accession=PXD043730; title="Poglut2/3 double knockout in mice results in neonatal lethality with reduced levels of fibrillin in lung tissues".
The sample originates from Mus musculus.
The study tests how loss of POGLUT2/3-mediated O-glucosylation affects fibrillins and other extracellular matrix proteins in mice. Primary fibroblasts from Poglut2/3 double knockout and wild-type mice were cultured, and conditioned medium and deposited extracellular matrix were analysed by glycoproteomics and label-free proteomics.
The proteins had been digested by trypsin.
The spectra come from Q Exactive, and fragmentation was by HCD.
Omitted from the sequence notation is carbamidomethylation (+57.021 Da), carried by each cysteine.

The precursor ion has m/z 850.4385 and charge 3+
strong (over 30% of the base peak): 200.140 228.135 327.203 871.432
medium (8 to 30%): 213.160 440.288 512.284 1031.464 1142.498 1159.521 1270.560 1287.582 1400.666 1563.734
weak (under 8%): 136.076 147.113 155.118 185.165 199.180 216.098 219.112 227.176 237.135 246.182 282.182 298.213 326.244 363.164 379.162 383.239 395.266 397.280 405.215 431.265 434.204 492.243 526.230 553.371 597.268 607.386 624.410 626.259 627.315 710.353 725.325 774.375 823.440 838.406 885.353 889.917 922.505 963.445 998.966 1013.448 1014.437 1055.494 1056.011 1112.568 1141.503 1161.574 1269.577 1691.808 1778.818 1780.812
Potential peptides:
1) QVVLCISVDVSQDYNQVENVIK - 0.50
2) QVVLICSVDVSQDYNQVENVIK - 0.05
Two adjacent residues could be the other way round.
Ions assigned for the first candidate:
imm Y 136.076
y(1) 147.113
VL-CO internal 185.165
a(2) 200.140
VL internal 213.160
SQ internal 216.098
b(2) 228.135
b(3) 327.203
b(4) 440.288